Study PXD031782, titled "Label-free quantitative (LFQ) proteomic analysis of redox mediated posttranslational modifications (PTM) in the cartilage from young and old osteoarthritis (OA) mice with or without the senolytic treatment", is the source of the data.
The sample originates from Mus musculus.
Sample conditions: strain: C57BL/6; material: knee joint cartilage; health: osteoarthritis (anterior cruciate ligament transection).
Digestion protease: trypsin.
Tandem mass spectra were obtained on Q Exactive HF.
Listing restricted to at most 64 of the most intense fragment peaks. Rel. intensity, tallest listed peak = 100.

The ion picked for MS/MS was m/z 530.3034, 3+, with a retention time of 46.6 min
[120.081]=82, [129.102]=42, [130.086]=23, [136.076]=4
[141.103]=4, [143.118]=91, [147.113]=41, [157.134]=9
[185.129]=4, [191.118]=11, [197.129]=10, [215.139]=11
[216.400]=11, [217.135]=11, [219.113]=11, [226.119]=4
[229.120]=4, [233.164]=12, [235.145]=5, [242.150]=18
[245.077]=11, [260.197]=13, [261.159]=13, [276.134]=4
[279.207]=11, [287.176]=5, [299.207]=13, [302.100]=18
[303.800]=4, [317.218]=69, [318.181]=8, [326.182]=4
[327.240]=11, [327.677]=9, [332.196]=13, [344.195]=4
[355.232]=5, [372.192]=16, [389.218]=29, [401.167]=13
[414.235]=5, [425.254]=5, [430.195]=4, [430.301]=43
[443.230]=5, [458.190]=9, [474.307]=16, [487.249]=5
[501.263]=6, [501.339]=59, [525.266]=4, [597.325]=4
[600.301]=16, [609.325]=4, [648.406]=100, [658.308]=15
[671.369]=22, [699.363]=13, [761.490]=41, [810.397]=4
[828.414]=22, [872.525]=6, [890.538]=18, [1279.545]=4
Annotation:
  147.113 y1 +K
  260.197 y2 +I
  317.218 y3 +G
  430.301 y4 +I
  501.339 y5 +A
  648.406 y6 +F
  761.490 y7 +L
  890.538 y8 +E
  299.207 b2 +[+57.0215]-LK
  414.235 b3 +D
  600.301 b5 +EG
  699.363 b6 +V
  828.414 b7 +E
  129.102 y1-H2O
  130.086 y1-NH3
  872.525 y8-H2O
  141.103 b2-H2O^2
  525.266 b4-H2O
  810.397 b7-H2O
  143.118 a1
  671.369 a6
  157.134 int AI-CO
  185.129 int AI
  191.118 int FA-CO
  219.113 int FA
  229.120 int VE
  233.164 int LF-CO
  242.150 int AIG
  245.077 int DE
  261.159 int LF
  302.100 int DEG
  332.196 int LFA
  355.232 int AIGI
  389.218 int FAIG
  401.167 int DEGV
  430.195 int KDEG
  120.081 imm(F)
Top hit: [+57.0215]-LKDEGVELFAIGIK
Match confidence: 65%
Other possibilities: something else (prob. 35%)
Precursor neutral mass: 1587.888 Da